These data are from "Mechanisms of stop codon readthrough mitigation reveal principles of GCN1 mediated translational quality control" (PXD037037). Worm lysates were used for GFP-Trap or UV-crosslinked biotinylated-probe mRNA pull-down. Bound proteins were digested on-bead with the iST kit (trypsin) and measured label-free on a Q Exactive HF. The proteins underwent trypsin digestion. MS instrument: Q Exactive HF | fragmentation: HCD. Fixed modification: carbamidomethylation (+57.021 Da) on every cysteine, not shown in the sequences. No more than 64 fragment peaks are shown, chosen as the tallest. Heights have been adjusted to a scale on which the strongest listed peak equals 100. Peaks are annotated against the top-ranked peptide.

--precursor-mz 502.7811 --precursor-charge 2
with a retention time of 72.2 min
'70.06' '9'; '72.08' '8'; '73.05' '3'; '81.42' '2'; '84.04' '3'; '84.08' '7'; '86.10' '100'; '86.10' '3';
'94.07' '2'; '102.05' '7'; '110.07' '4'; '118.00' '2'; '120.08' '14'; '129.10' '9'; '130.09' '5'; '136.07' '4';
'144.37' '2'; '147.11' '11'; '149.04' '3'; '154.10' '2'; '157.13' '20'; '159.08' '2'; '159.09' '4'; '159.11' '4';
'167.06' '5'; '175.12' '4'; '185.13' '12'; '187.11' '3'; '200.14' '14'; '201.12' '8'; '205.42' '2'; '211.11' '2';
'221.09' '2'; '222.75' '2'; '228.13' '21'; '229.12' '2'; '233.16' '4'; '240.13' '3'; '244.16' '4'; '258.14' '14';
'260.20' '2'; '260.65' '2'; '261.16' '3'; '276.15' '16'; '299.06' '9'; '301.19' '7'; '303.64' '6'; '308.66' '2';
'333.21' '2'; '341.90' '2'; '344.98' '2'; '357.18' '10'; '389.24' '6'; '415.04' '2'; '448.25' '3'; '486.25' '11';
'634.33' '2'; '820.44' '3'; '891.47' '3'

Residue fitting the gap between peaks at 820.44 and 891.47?
Taking the difference yields 71.03, in agreement with alanine (A), residue mass 71.04.

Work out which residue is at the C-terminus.
Lysine, K.

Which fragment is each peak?
147.11 -> y1, 244.16 -> y2, 301.19 -> y3, 448.25 -> y4, 634.33 -> y5, 820.44 -> y7, 891.47 -> y8, 185.13 -> b2, 129.10 -> y1-18, 130.09 -> y1-17, 157.13 -> a2, 159.08 -> int AS, 159.11 -> int SV-28, 187.11 -> int SV, 240.13 -> int ASV-18, 258.14 -> int ASV, 70.06 -> P immonium, 72.08 -> V immonium, 84.08 -> K-17 immonium, 86.10 -> L/I immonium, 120.08 -> F immonium, 159.09 -> W immonium

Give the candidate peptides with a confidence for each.
IASVWFGPK
Probability correct: 99%

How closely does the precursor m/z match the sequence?
The calculated value is m/z 502.7818, and the resulting error is -1.4 ppm.

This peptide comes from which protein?
Choline/ethanolamine transporter FLVCR1 (FLVCR1, Q9Y5Y0, Homo sapiens), residues 224 to 232.